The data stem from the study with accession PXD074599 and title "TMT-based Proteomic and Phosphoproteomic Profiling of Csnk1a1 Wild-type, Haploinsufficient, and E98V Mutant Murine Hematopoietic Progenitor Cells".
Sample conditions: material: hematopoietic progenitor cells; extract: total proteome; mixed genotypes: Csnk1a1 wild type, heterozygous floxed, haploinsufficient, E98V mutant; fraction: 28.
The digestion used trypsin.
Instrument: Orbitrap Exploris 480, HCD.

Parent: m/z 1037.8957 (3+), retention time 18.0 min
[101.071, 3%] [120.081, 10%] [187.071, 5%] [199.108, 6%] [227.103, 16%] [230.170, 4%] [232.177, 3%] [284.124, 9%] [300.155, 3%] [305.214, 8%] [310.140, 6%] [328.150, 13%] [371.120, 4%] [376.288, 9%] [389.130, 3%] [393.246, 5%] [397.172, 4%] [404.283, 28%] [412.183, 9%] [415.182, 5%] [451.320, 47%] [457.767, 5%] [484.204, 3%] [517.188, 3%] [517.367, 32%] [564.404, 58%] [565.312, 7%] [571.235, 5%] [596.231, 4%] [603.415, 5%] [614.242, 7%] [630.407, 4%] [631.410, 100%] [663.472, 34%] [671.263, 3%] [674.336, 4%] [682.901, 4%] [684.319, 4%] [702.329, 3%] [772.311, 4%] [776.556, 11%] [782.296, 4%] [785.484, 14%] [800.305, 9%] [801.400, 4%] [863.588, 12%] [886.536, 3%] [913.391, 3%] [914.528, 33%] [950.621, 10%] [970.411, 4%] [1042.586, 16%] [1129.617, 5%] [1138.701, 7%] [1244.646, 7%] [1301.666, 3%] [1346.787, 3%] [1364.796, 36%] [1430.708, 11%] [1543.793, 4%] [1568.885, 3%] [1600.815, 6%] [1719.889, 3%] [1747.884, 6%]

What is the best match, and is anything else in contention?
#1 [+304.2071]-VINPGEQSDGELGFPETSSSLVLK[+304.2071] - 99%

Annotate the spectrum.
| m/z | ion |
|---|---|
| 451.320 | y1 |
| 564.404 | y2 |
| 663.472 | y3 |
| 776.556 | y4 |
| 863.588 | y5 |
| 950.621 | y6 |
| 1138.701 | y8 |
| 1364.796 | y10 |
| 682.901 | y10++ |
| 1568.885 | y12 |
| 404.283 | b1 |
| 517.367 | b2 |
| 631.410 | b3 |
| 785.484 | b5 |
| 914.528 | b6 |
| 1042.586 | b7 |
| 1129.617 | b8 |
| 1244.646 | b9 |
| 1301.666 | b10 |
| 1430.708 | b11 |
| 1543.793 | b12 |
| 1600.815 | b13 |
| 1747.884 | b14 |
| 1346.787 | y10-H2O |
| 376.288 | a1 |
| 603.415 | a3 |
| 886.536 | a6 |
| 1719.889 | a14 |
| 187.071 | int. GE |
| 199.108 | int. PE-CO |
| 227.103 | int. PE |
| 284.124 | int. PGE |
| 300.155 | int. GEL |
| 310.140 | int. PET-H2O |
| 328.150 | int. PET |
| 389.130 | int. SDGE |
| 412.183 | int. PGEQ |
| 415.182 | int. DGEL |
| 614.242 | int. PGEQSD |
| 101.071 | Q immonium |
| 120.081 | F immonium |
| 305.214 | cleaved tag |

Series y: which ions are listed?
y1, y2, y3, y4, y5, y6, y8, y10 and y12.